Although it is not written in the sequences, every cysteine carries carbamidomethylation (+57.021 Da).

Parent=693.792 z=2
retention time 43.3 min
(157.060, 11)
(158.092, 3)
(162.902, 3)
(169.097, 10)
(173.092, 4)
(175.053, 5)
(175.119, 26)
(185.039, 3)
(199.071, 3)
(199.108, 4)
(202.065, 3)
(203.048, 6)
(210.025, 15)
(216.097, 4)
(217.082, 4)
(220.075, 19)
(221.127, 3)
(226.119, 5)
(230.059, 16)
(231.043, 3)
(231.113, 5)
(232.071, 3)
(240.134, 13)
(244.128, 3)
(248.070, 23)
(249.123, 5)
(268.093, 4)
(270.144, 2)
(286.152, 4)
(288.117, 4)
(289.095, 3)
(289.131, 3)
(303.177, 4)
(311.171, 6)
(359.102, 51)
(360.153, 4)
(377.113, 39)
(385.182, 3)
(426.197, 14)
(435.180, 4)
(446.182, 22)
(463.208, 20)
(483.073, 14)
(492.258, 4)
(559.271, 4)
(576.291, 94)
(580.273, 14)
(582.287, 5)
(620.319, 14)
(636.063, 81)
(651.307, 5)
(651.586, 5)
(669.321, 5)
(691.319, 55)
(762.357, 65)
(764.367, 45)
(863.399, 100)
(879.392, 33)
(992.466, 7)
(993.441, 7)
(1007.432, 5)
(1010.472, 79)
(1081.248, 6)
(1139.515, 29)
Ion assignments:
ion	m/z
y7	863.399
y4	576.291
y8	1010.472
y6	762.357
y5	691.319
b3-H2O	359.102
b3	377.113
y9	1139.515
y1	175.119
b2	248.070
y3-NH3	446.182
y3	463.208
a2	220.075
b2-H2O	230.059
y8-NH3	993.441
y8-H2O	992.466
internal FT	249.123
internal FT-H2O	231.113
y2	303.177
internal TAD	288.117
internal SE	217.082
y4-NH3	559.271
y2-NH3	286.152
internal TA	173.092
internal SE-H2O	199.071
y1-NH3	158.092
internal CQ	289.095
internal FT-CO	221.127
Peptide call: CSEFTADICQR
How sure: very high
PTMs: only the fixed ones
Chemical formula: C55H87N17O21S2
Cleavages seen: 9 of 10
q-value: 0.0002
Precursor neutral mass: 1385.569 Da
Order not shown by the fragments: C1-S2

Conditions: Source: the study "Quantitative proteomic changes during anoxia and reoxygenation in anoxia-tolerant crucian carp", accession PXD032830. The sample: organism: Carassius carassius. Cleavage enzyme: trypsin. The instrument in this experiment was Q Exactive.